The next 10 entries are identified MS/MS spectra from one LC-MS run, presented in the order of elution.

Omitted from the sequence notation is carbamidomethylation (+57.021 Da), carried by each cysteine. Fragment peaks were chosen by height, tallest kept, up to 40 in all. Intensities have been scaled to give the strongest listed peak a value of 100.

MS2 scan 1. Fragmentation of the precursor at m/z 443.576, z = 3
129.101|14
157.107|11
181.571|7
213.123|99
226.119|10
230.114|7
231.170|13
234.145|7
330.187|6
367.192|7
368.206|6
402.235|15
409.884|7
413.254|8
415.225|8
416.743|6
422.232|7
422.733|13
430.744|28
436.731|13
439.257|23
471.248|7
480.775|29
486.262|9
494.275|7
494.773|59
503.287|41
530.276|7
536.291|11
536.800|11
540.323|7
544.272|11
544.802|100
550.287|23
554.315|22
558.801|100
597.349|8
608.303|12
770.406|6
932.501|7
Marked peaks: 213.123: y2 | 226.119: int QP | 402.235: b7^2 | 422.232: b8-NH3^2 | 430.744: b8^2 | 486.262: b9-NH3^2 | 494.773: b9^2 | 550.287: b10-NH3^2 | 558.801: b10^2
Candidate: RPPRPAQGQQPP, probability 90%
PTMs: none
Formula: C57H93N21O16
Monoisotopic mass: 1327.7109 Da
Intensity explained: 44%
Protein: Basic salivary proline-rich protein 4 (PRB4, P10163)

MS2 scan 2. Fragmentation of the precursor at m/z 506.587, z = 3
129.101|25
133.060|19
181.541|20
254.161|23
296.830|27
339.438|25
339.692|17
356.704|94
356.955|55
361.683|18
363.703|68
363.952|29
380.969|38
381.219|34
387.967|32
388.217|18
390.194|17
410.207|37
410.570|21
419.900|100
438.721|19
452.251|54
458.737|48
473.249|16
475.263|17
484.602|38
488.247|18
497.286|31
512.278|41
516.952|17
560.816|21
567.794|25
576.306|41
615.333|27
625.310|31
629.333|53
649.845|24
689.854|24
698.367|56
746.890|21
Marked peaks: 133.060: y1 | 361.683: b6^2 | 410.207: b7^2 | 458.737: b8^2 | 488.247: b4 | 625.310: b5 | 629.333: b11^2
Candidate: GHHRHPPPPPFQN, probability 99%
PTMs: none
Formula: C69H96N24O16
Monoisotopic mass: 1516.7436 Da
Intensity explained: 17%
Protein: Proline-rich protein 4 (PRR4, Q16378)

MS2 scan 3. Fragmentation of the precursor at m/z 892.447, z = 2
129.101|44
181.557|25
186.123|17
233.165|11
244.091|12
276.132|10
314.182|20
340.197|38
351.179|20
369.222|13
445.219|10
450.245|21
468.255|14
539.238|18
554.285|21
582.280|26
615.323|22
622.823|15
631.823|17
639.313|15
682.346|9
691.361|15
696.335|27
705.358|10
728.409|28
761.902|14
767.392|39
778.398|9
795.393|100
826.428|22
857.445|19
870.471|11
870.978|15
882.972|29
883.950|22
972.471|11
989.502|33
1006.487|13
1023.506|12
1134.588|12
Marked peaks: 186.123: int GK | 244.091: y2-H2O | 276.132: int QF | 314.182: b4 | 340.197: int PGGK | 351.179: int HGGV | 445.219: b5 | 468.255: int PGGKQ | 554.285: a6 | 582.280: b6 | 615.323: int PGGKQF | 622.823: b14-H2O^2 | 631.823: b14^2 | 639.313: b7 | 696.335: b8 | 705.358: b15^2 | 761.902: b16^2 | 767.392: a9 | 778.398: y6 | 795.393: b9 | 826.428: b17^2 | 972.471: y9-NH3 | 989.502: y9 | 1006.487: b12 | 1134.588: b13
Candidate: AGKGMHGGVPGGKQFIEN, probability 99%
PTMs: none
Formula: C77H122N24O23S
Monoisotopic mass: 1782.8835 Da
Intensity explained: 65%
Protein: Extracellular glycoprotein lacritin (LACRT, Q9GZZ8)

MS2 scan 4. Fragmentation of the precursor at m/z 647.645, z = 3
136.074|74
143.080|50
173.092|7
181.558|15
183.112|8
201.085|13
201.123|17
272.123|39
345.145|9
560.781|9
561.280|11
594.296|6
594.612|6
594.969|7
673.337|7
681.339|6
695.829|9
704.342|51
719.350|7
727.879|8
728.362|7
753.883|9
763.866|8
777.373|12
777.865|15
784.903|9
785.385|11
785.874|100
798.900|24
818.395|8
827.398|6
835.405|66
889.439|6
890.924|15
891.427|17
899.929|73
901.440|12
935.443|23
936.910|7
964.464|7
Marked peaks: 136.074: Y immonium | 143.080: b2 | 173.092: int AE-CO | 201.085: int AE | 272.123: b3 | 345.145: y2 | 560.781: y8^2 | 561.280: y8^2 iso1 | 695.829: y11-NH3^2 | 704.342: y11^2 | 777.373: y12-NH3^2 | 785.874: y12^2 | 798.900: b14^2 | 818.395: y6-H2O | 835.405: y13^2 | 890.924: y14-H2O^2 | 891.427: y14-NH3^2 | 899.929: y14^2 | 935.443: y15^2 | 964.464: y7
Candidate: AAEVYGTERQPRTHYY, probability 99%
PTMs: none
Formula: C86H125N25O27
Monoisotopic mass: 1939.9177 Da
Intensity explained: 78%
Protein: Lactotransferrin (LTF, P02788)

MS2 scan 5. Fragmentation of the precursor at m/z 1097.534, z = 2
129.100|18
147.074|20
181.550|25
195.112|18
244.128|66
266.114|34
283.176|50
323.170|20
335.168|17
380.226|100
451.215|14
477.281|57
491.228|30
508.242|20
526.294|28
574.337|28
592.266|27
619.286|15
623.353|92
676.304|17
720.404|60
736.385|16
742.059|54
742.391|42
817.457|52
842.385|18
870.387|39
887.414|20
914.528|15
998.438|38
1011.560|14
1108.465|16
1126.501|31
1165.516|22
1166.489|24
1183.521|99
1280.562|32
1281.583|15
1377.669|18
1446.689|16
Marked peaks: 147.074: y1 | 195.112: int PP | 244.128: y2 | 266.114: b3 | 283.176: int PGK | 323.170: int PPQ | 380.226: int PPGK | 477.281: int PPPGK | 491.228: b5 | 526.294: y5 | 574.337: int PPPPGK | 592.266: b12^2 | 619.286: b6 | 623.353: y6 | 676.304: b7 | 720.404: y7 | 817.457: y8 | 842.385: a9 | 870.387: b9 | 998.438: b10 | 1011.560: y10 | 1126.501: b11 | 1165.516: b12-H2O | 1166.489: b12-NH3 | 1183.521: b12 | 1280.562: b13
Candidate: (pyro)-QGPPQQGGHQQGPPPPPPGKPQ, probability 99%
PTMs: cyclisation to pyroglutamate on the N-terminus
Formula: C97H144N30O29
Monoisotopic mass: 2193.0715 Da
Intensity explained: 77%
Protein: Salivary acidic proline-rich phosphoprotein 1/2 (PRH1, P02810)

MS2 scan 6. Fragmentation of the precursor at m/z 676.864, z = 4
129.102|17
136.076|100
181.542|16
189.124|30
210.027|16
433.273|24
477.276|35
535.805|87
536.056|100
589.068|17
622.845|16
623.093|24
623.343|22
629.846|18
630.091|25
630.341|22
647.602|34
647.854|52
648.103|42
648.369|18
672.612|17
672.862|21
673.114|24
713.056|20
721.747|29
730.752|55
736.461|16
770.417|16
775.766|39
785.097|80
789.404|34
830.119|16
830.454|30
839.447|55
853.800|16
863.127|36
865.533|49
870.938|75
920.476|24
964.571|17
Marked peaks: 136.076: Y immonium | 189.124: y2 | 433.273: b8^2 | 672.612: prec-NH3^4 | 672.862: prec-NH3^4 iso1 | 673.114: prec-NH3^4 iso2 | 730.752: b19^3 | 785.097: b20^3 | 789.404: y13^2 | 839.447: b21^3 | 863.127: b22^3 | 865.533: b8 | 870.938: y14^2 | 920.476: y15^2
Candidate: KLRPVAAEVYGTERQPRTHYYAV, probability 90%
PTMs: none
Formula: C122H190N36O34
Monoisotopic mass: 2703.4245 Da
Intensity explained: 45%
Protein: Lactotransferrin (LTF, P02788)

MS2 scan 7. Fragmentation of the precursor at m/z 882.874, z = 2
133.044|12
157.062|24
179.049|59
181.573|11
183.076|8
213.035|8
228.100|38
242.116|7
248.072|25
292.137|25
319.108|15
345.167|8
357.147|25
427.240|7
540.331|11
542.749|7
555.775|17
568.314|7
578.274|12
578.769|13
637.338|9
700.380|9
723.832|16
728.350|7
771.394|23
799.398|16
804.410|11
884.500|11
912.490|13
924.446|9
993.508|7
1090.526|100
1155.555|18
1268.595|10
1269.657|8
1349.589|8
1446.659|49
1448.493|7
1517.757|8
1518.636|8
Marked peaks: 133.044: C(cam) immonium | 179.049: y1 | 242.116: int PGS | 248.072: b2 | 292.137: y2 | 319.108: b3 | 723.832: y13^2 | 1090.526: y9 | 1349.589: y12 | 1446.659: y13
Candidate: SCAPGSDPRSNLCALC, probability 90%
PTMs: only the fixed ones
Formula: C68H113N23O26S3
Monoisotopic mass: 1763.7389 Da
Intensity explained: 46%
Protein: Lactotransferrin (LTF, P02788)

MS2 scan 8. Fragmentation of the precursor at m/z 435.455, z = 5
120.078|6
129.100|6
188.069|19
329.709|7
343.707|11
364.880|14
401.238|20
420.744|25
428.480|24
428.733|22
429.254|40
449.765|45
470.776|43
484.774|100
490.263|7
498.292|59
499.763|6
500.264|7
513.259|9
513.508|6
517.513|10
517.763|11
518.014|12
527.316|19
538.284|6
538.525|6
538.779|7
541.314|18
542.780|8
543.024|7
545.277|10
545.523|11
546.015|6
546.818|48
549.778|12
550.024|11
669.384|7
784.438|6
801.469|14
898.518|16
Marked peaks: 343.707: b5^2 | 364.880: y9^3 | 401.238: y6^2 | 420.744: b7^2 | 449.765: y7^2 | 484.774: b8^2 | 498.292: y8^2 | 541.314: b9^2 | 546.818: y9^2 | 669.384: b5-NH3 | 784.438: y6-NH3 | 801.469: y6 | 898.518: y7
Candidate: RRPYLPGQLPPPPLYRPR, probability 90%
PTMs: none
Formula: C102H161N31O22
Monoisotopic mass: 2172.2432 Da
Intensity explained: 53%
Protein: Opiorphin prepropeptide (OPRPN, Q99935)

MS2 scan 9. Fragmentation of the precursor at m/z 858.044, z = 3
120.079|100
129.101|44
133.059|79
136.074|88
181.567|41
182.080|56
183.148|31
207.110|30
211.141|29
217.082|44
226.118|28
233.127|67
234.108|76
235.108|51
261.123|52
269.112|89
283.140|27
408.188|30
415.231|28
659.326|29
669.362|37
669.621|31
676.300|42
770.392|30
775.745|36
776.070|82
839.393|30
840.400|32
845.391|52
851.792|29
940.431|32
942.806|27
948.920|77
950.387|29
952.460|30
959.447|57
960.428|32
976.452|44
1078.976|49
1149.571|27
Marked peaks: 120.079: F immonium | 136.074: Y immonium | 182.080: y1 | 269.112: y2 | 408.188: int PYF | 659.326: b6 | 676.300: y5 | 845.391: b8 | 948.920: b17^2 | 959.447: b9 | 1078.976: b19^2
Candidate: RLCAGTGENKCAFSSQEPYFSY, probability 90%
PTMs: only the fixed ones
Formula: C111H162N30O37S2
Monoisotopic mass: 2571.1159 Da
Intensity explained: 37%
Protein: Lactotransferrin (LTF, P02788)

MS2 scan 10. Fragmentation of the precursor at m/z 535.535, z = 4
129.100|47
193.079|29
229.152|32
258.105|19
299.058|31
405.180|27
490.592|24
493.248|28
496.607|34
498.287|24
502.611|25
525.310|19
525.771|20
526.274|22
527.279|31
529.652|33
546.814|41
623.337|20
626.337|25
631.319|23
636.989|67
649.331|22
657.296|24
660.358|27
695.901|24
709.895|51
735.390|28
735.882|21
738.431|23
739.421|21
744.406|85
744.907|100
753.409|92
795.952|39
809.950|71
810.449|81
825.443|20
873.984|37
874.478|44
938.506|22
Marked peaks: 193.079: y2 | 502.611: b13^3 | 660.358: b11^2 | 709.895: b12^2 | 744.406: b13-H2O^2 | 744.907: b13-NH3^2 | 753.409: b13^2 | 809.950: b14^2 | 810.449: b14^2 iso1 | 873.984: b15^2 | 874.478: b15^2 iso1 | 938.506: b16^2
Candidate: HRQLSLPRFPSVSLQEASS, probability 90%
PTMs: none
Formula: C93H151N29O29
Monoisotopic mass: 2138.1232 Da
Intensity explained: 46%
Protein: Proline-rich protein 4 (PRR4, Q16378)

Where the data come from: The sample derives from Homo sapiens. Sample details: material: tear fluid; extract: endogenous peptides (10 kDa filtrate). These are peptides measured without any protease digest. Tandem mass spectra were obtained on Orbitrap Eclipse by means of HCD fragmentation.